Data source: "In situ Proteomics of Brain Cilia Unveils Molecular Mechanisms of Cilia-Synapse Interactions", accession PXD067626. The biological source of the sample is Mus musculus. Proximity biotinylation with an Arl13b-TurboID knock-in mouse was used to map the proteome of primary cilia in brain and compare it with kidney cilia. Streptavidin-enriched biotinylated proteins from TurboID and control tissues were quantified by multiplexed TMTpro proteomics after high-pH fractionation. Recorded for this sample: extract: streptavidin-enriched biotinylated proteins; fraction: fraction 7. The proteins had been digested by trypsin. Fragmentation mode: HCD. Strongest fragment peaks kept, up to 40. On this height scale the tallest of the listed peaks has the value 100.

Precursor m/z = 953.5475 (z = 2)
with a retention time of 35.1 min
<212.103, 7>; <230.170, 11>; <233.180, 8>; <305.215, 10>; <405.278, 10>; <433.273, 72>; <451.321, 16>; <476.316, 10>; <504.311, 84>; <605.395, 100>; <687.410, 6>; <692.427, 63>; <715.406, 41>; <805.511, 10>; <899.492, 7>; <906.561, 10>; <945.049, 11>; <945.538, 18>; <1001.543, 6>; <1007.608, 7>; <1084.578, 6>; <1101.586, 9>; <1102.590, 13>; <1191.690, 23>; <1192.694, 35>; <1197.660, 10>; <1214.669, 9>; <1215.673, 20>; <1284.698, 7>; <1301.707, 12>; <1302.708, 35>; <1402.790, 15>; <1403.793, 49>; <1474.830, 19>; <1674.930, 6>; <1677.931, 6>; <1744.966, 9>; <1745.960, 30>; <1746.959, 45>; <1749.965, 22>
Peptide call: (tmtpro)-QAPNPSTTISPGK(tmtpro)
Confidence in the match: almost certain, 99%
Other possibilities: none
Calculated mass: 1905.0817 Da | Precursor error: -0.6 ppm | Explained intensity: 59% | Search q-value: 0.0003 | Source protein: NAD-dependent protein deacetylase sirtuin-2 (Sirt2, Q8VDQ8) | Organism: Mus musculus | Measured neutral mass: 1905.080 Da | Order taken from the database: P3-N4, P5-S6, P11-G12
Explained peaks:
605.395: y_3
504.311: b_2
433.273: b_1
692.427: y_4
715.406: b_4
1191.690: y_9
451.321: y_1
1402.790: y_11
1301.707: b_10
405.278: a_1
476.316: a_2
805.511: y_5
305.215: whole tag
906.561: y_6
1101.586: b_8
1214.669: b_9
1007.608: y_7
899.492: b_6
212.103: int PN
687.410: a_4